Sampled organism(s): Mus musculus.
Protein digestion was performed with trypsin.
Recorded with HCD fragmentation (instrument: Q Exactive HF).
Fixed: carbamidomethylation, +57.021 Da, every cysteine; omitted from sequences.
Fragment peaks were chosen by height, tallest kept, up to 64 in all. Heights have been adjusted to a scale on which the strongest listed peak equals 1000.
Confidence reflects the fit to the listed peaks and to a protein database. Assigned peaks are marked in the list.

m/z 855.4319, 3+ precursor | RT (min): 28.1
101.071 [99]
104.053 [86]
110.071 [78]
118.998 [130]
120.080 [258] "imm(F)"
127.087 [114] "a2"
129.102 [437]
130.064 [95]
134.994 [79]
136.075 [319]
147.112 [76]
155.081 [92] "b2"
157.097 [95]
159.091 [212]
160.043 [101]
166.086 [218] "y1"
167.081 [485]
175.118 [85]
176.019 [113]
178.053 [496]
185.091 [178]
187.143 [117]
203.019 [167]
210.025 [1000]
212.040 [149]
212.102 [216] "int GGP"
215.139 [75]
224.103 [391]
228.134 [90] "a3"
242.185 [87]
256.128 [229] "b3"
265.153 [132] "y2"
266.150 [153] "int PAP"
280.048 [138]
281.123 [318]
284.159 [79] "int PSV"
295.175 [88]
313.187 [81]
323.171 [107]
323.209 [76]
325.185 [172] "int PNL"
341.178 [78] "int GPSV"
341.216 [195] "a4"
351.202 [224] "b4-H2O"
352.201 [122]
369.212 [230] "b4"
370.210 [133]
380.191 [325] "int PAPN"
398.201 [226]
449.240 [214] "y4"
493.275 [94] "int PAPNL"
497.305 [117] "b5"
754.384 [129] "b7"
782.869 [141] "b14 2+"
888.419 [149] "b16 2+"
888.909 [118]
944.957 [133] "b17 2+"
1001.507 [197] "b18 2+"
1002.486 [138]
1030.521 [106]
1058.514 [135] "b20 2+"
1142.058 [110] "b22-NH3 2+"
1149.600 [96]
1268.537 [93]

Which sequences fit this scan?
GPTIKPCPPCKCPAPNLLGGPSVF
How sure: confident, 99%
Runners-up: none

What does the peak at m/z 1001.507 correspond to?
What appears at m/z 1001.507 is b18 2+, namely the first 18 residues (GPTIKPCPPCKCPAPNLL), charge 2+.

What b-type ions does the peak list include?
b2, b3, b4, b5, b7, b14, b16, b17, b18 and b20.

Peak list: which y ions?
y1, y2 and y4.

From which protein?
Immunoglobulin heavy constant gamma 2A (Ighg2a, P01865), residues 100 to 123; number of other genes with the same peptide: 2.